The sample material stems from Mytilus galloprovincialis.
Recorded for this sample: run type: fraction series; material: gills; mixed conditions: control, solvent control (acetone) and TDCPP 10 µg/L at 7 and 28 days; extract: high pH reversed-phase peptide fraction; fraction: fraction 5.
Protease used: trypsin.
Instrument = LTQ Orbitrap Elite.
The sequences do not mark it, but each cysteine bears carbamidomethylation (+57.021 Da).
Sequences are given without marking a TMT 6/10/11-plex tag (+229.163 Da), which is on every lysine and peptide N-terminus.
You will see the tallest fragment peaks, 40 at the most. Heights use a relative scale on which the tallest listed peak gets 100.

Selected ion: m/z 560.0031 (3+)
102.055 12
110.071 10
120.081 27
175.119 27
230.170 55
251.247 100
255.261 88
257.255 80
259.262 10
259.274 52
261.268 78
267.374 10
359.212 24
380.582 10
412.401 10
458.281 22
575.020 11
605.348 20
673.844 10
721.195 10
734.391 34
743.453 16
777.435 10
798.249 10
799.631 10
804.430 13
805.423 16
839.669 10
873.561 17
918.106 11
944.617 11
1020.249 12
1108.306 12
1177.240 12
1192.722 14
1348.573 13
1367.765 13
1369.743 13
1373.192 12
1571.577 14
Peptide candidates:
1. EVFEALDKIR (prob. 99%)
Modified residues: only the fixed ones
Formula: C71[13C]8H130N16[15N]2O21
Precursor mass error: +0.5 ppm
Explained intensity: 28%
Species: Mytilus galloprovincialis
Annotated peaks: 102.055 -> imm. E, 120.081 -> imm. F, 175.119 -> y1, 230.170 -> whole tag, 359.212 -> b1, 458.281 -> b2, 605.348 -> b3, 734.391 -> b4, 743.453 -> y4-NH3, 777.435 -> a5, 805.423 -> b5